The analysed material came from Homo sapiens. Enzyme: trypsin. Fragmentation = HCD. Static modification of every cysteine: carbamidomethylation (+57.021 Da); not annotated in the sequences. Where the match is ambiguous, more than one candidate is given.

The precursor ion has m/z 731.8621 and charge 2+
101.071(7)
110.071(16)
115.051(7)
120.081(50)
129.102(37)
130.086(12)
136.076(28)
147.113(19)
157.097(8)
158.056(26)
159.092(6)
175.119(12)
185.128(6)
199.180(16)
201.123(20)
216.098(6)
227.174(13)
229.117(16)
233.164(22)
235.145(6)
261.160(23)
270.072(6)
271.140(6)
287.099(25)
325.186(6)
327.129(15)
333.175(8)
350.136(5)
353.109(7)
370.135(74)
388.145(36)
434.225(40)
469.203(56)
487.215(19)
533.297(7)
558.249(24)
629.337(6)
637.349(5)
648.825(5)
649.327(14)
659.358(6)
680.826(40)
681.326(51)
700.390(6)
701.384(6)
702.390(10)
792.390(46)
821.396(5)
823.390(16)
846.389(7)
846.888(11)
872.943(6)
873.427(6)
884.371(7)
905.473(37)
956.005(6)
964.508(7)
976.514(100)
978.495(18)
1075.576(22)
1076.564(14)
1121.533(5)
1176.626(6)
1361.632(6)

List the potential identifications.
{"[Carbamyl]-NETVAICVVTADK": "secure"}

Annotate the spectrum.
y1 +K (147.11), y3 +AD (333.18), y4 +T (434.23), y5 +V (533.30), y7 +CV (792.39), y8 +I (905.47), y9 +A (976.51), y10 +V (1075.58), y11 +T (1176.63), b1 +[Carbamyl]-N (158.06), b2 +E (287.10), b3 +T (388.15), b4 +V (487.22), b5 +A (558.25), y1-H2O (129.10), y1-NH3 (130.09), b2-NH3 (270.07), b3-H2O (370.14), b4-H2O (469.20), internal-AI (185.13), internal-TV (201.12)